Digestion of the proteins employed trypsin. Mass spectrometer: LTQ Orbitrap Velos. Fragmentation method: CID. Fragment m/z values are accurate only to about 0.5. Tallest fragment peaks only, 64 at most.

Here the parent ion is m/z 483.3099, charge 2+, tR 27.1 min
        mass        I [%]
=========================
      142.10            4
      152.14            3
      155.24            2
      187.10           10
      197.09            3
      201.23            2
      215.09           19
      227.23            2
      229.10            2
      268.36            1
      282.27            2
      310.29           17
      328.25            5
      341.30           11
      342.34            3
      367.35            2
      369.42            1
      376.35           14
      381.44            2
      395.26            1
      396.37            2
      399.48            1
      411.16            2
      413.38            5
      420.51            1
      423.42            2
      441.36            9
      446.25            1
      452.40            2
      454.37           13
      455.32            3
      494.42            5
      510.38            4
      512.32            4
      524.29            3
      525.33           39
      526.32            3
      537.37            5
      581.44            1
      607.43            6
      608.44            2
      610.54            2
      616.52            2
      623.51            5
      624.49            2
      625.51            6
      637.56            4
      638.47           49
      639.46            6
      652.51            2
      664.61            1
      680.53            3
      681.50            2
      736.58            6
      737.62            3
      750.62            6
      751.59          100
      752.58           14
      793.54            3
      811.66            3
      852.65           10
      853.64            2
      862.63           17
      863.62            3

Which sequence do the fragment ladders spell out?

Precursor m/z 483.3099 at 2+ works out to 964.605 Da neutral mass.

Reading the y ions from the C-terminus, with water plus a proton (19.018) as the start:
y 155.24: +136.22 = residues not identified by this step
y 341.30: +186.06 = a gap (could be W, or A + D, or E + G, or S + V, in either order)
y 454.37: +113.07 = L/I
y 525.33: +70.96 = A
y 638.47: +113.14 = L/I
y 751.59: +113.12 = L/I
y 852.65: +101.06 = T
Between the last y ion and the whole peptide (MH+): 112.96 = L/I

We read the b series from the N-terminus, starting from a proton (1.007):
b2 215.09: +214.08 = a gap (could be D + V, or L/I + T, in either order)
b3 328.25: +113.16 = L/I
b4 441.36: +113.11 = L/I
b5 512.32: +70.96 = A
b6 625.51: +113.19 = L/I
b 811.66: +186.15 = a gap (could be W, or A + D, or E + G, or S + V, in either order)
The last b ion falls 135.94 short of MH+ minus water, which corresponds to residues not identified by this step

Putting the steps together: LTLLAL{186.15}{136.22}. This is not a full sequence. Leu and Ile weigh the same, so both are written L.

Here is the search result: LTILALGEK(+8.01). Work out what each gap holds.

GE accounts for the 186.15 gap (calc. 186.064).
K(+8.01) accounts for the 136.22 gap (calc. 136.109).
Peptide mass: 964.605 Da (calculated).

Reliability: very high, 99%
Labelled peaks: y1 155.24, a2 187.10, b2 215.09, b3-H2O 310.29, b3 328.25, y3 341.30, y7^2+ 376.35, a4 413.38, b4-H2O 423.42, b4 441.36, y4 454.37, y4 iso1 455.32, b5-H2O 494.42, b5 512.32, y5 525.33, y5 iso1 526.32, b6-H2O 607.43, b6-H2O iso1 608.44, b6 625.51, y6 638.47, y6 iso1 639.46, y7 751.59, y7 iso1 752.58, b8-H2O 793.54, b8 811.66, y8 852.65, y8 iso1 853.64